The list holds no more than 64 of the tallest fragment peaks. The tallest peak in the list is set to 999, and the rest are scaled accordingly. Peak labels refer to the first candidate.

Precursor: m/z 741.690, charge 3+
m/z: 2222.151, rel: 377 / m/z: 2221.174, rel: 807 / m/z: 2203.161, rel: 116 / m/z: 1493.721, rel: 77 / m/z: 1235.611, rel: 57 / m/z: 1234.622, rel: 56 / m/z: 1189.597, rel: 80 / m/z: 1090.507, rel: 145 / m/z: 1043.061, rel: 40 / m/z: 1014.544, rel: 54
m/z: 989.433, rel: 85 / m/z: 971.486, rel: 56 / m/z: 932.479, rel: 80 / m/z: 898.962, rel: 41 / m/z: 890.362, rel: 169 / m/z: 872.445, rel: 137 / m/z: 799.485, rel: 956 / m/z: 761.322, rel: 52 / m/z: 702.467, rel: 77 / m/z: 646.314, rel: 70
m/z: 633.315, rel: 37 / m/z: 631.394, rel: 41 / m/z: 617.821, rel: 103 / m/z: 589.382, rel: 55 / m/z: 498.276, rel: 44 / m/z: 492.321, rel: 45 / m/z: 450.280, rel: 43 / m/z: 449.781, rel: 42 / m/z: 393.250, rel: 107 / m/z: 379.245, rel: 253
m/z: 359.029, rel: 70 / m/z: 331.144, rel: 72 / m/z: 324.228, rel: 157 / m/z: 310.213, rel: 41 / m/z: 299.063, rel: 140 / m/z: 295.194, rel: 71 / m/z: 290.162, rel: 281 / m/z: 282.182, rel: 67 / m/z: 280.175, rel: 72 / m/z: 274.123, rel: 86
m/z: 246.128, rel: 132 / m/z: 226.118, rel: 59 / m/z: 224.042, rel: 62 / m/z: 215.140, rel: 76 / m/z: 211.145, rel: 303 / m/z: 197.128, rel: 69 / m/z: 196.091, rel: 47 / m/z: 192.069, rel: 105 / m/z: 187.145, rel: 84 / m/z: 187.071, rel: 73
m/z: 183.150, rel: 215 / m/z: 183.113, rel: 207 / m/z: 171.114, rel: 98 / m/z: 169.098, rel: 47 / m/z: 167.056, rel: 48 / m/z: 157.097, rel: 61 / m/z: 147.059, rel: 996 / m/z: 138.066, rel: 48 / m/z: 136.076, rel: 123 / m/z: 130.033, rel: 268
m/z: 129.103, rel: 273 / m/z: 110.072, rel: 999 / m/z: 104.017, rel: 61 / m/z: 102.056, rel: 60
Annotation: y10 1234.622, y10++ 617.821, b6 761.322, b7 +E 890.362, b8 +V 989.433, y1-H2O 129.103, imm E 102.056
Shortlist:
1) SERSWDEVPEEIKQTFDK 0.60
2) anything else 0.40
Measured neutral mass: 2222.048 Da

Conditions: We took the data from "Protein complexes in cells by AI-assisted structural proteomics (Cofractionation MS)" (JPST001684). Taxonomy: Bacillus subtilis subsp. subtilis str. 168. Conditions of this sample: strain: 168. The peptides result from digestion with trypsin. Source instrument: Q Exactive.